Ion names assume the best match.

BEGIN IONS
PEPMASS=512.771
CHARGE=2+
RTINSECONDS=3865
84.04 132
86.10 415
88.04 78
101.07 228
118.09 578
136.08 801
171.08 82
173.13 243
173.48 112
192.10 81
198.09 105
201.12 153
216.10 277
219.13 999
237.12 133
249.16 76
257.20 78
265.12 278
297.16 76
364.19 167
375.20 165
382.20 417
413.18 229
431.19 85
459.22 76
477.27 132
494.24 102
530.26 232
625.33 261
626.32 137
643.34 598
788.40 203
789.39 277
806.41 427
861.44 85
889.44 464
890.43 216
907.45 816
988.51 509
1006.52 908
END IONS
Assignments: 118.09 -> y1 +V | 219.13 -> y2 +T | 382.20 -> y3 +Y | 216.10 -> b2 +NT | 431.19 -> b4 +QS | 530.26 -> b5 +V | 643.34 -> b6 +I | 806.41 -> b7 +Y | 907.45 -> b8 +T | 201.12 -> y2-H2O | 364.19 -> y3-H2O | 477.27 -> y4-H2O | 198.09 -> b2-H2O | 413.18 -> b4-H2O | 625.33 -> b6-H2O | 626.32 -> b6-NH3 | 788.40 -> b7-H2O | 789.39 -> b7-NH3 | 889.44 -> b8-H2O | 890.43 -> b8-NH3 | 237.12 -> int(YT-CO) | 265.12 -> int(YT) | 84.04 -> immonium Q-NH3 | 86.10 -> immonium L/I | 101.07 -> immonium Q | 136.08 -> immonium Y
Proposed peptide: NTQSVIYTV
Conf.: almost certain
Backbone bonds with an ion: 6 of 8
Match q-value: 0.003
Precursor neutral mass: 1023.527 Da
Order taken from the database: N1-T2, Q3-S4

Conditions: Sample origin: Homo sapiens. The workflow contained no protease digestion step. Data were collected on Orbitrap Fusion.